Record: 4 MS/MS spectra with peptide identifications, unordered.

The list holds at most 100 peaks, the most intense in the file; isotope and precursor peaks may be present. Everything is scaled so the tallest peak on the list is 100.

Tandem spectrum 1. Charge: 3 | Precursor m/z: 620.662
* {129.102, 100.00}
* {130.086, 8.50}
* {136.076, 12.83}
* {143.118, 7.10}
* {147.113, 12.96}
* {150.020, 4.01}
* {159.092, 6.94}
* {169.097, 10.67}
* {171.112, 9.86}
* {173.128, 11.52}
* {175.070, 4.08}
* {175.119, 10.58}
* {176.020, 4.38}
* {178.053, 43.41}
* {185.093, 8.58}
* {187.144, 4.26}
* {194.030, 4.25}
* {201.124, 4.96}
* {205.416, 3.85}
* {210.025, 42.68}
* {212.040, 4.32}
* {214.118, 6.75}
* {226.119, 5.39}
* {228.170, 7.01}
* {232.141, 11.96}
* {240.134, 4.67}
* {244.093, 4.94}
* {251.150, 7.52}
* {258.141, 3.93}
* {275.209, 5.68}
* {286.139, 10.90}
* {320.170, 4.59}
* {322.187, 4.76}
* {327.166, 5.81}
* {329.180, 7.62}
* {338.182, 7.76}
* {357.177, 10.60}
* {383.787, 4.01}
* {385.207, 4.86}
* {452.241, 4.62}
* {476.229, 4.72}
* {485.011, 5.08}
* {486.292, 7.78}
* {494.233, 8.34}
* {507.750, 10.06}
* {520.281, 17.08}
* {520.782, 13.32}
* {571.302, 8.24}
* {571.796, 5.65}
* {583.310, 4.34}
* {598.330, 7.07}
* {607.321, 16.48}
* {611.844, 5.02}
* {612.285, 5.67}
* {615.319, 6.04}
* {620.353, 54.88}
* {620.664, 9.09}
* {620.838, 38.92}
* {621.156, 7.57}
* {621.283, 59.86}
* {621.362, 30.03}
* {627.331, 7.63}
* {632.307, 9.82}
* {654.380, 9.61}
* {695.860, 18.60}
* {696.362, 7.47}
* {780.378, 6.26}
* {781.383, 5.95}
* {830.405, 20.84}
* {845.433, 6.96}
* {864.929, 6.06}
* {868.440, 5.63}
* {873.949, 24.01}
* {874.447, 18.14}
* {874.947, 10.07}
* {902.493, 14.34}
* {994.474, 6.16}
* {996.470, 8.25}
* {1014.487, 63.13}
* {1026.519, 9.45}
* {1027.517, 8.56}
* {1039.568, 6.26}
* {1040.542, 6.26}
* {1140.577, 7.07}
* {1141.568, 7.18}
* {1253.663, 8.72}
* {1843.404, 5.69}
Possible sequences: {"IGDALHIGGGNKEGEHKK": "99%"}
Peak labels: 129.102 = y1-H2O, 130.086 = y1-NH3, 143.118 = a2, 147.113 = y1, 171.112 = b2, 244.093 = int GDA, 258.141 = a3, 275.209 = y2, 286.139 = b3, 322.187 = int ALH, 329.180 = a4, 357.177 = b4, 598.330 = y5, 607.321 = b6, 620.664 = prec³⁺, 627.331 = y12²⁺, 695.860 = y13²⁺, 696.362 = y13²⁺ 13C, 845.433 = y16²⁺, 864.929 = y17-H2O²⁺, 873.949 = y17²⁺, 874.447 = y17²⁺ 13C, 874.947 = y17²⁺ 13C2, 1026.519 = y9, 1027.517 = y9 13C, 1140.577 = y11, 1253.663 = y12

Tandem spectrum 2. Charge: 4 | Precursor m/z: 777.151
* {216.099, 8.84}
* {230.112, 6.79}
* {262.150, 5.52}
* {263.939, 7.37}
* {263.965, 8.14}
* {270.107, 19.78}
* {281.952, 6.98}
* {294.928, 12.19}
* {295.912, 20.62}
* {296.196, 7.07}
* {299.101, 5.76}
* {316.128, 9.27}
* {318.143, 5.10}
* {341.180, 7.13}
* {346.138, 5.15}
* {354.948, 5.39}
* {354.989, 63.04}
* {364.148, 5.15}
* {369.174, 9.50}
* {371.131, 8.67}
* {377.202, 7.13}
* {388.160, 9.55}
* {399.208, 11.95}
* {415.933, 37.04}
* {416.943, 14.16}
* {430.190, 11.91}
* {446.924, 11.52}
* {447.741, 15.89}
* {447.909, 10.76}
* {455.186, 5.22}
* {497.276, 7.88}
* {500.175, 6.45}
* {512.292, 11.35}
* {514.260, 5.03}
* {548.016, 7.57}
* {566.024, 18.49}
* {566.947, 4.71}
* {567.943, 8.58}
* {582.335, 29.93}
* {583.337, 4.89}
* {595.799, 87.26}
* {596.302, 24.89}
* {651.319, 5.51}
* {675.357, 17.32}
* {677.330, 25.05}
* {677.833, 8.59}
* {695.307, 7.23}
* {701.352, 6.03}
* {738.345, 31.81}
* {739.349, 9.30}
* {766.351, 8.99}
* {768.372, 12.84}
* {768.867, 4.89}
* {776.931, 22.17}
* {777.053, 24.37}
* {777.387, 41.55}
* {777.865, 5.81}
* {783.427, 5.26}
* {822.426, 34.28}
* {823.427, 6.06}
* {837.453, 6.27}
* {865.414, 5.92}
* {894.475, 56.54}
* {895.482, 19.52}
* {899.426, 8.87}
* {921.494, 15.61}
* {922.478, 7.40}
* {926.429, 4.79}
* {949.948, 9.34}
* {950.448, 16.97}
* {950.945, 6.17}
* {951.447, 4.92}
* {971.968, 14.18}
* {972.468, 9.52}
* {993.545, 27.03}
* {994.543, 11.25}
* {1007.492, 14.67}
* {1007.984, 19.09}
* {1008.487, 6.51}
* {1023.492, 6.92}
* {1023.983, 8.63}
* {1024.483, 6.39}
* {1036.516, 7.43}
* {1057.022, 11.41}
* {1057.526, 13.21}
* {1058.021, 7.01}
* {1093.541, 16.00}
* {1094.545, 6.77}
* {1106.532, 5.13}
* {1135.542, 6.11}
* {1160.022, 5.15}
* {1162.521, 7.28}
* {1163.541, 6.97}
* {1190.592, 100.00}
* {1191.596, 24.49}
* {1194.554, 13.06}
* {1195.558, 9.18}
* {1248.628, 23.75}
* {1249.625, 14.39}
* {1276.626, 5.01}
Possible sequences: {"RQPSLPSAGVVAGENEHKPASAALPTDFMK": "90%"}
Peak labels: 216.099 = int SAG, 230.112 = int ASA, 346.138 = int TDF-H2O, 364.148 = int TDF, 447.741 = b9²⁺, 497.276 = b10²⁺, 582.335 = b5, 583.337 = b5 13C, 675.357 = b14²⁺, 738.345 = y6, 739.349 = y6 13C, 822.426 = b25³⁺, 837.453 = b8, 865.414 = b17²⁺, 894.475 = b9, 895.482 = b9 13C, 922.478 = y8, 971.968 = y18²⁺, 972.468 = y18²⁺ 13C, 993.545 = b10, 994.543 = b10 13C, 1007.492 = y19²⁺, 1057.022 = b21²⁺, 1057.526 = b21²⁺ 13C, 1058.021 = b21²⁺ 13C2, 1106.532 = y21²⁺, 1248.628 = y12, 1249.625 = y12 13C

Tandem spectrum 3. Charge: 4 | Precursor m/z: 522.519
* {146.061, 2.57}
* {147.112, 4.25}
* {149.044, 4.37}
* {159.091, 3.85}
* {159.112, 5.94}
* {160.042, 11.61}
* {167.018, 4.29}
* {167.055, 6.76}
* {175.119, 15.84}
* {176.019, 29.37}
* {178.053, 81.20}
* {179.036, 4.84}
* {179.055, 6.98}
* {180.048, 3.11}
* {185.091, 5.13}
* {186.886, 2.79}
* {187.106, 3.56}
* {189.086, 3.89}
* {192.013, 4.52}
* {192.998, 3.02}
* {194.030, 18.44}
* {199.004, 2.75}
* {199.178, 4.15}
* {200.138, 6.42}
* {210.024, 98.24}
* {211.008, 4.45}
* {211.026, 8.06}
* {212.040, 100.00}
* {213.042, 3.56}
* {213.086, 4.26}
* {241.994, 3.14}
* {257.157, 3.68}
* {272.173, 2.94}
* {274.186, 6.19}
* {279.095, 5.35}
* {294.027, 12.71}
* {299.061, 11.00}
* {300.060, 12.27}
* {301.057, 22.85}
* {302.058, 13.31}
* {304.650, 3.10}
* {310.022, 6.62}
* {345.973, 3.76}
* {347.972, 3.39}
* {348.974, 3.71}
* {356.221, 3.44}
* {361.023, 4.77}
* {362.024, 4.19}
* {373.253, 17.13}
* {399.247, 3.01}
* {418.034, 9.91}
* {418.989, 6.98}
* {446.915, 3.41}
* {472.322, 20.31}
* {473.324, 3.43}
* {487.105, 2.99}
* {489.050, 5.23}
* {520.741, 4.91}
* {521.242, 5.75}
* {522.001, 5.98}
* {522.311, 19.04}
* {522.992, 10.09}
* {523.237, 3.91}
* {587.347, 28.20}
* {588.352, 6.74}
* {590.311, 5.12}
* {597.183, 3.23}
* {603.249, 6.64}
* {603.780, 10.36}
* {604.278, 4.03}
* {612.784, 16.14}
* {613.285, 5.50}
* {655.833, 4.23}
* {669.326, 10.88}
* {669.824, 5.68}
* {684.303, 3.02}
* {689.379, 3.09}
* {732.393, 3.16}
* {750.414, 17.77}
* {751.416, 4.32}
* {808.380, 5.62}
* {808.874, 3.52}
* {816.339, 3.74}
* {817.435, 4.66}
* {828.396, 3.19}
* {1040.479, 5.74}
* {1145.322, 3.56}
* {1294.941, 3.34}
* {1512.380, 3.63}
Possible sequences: {"MGEREPKPDPSIYDVVVR": "99%"}
Peak labels: 175.119 = y1, 257.157 = y2-NH3, 274.186 = y2, 373.253 = y3, 472.322 = y4, 473.324 = y4 13C, 520.741 = b9²⁺, 521.242 = b9²⁺ 13C, 587.347 = y5, 588.352 = y5 13C, 603.249 = b5, 603.780 = b11-H2O²⁺, 604.278 = b11-H2O²⁺ 13C, 612.784 = b11²⁺, 613.285 = b11²⁺ 13C, 669.326 = b12²⁺, 669.824 = b12²⁺ 13C, 732.393 = y6-H2O, 750.414 = y6, 751.416 = y6 13C, 808.380 = b14²⁺, 828.396 = b7, 1040.479 = b9

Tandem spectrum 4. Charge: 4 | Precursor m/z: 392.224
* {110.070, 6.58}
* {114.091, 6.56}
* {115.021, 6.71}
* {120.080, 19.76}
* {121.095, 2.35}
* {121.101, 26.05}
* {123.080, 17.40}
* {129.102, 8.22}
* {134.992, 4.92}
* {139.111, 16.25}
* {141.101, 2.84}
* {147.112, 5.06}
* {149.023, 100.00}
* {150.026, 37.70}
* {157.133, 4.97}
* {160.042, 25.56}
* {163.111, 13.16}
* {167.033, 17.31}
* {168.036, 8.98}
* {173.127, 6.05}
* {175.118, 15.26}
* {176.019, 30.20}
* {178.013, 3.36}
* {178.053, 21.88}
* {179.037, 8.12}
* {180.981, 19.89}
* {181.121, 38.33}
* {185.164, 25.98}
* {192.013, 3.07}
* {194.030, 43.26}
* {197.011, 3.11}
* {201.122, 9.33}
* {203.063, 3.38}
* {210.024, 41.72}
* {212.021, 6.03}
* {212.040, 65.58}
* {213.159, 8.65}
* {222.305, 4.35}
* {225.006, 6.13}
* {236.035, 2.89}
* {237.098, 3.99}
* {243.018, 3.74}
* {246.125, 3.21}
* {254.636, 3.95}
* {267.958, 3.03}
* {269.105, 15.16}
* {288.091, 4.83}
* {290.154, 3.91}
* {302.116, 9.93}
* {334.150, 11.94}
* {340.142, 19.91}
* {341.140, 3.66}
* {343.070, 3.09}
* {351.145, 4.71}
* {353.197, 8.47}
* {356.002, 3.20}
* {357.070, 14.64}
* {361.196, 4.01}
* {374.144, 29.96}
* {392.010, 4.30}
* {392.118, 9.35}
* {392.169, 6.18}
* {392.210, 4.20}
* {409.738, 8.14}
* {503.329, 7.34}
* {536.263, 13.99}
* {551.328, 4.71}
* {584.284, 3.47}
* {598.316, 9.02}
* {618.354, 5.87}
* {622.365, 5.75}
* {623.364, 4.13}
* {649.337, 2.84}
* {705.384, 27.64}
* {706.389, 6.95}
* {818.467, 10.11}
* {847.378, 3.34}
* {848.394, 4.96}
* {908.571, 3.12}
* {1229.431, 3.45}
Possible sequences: {"MHAPVLVLSDSLKR": "99%"}
Peak labels: 110.070 = imm(H), 175.118 = y1, 269.105 = b2, 340.142 = b3, 353.197 = y6²⁺, 409.738 = y7²⁺, 503.329 = y4, 536.263 = b5, 618.354 = y5, 705.384 = y6, 706.389 = y6 13C, 818.467 = y7

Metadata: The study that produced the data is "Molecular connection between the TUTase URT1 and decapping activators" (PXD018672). The sample derives from Arabidopsis thaliana. Enzyme: trypsin.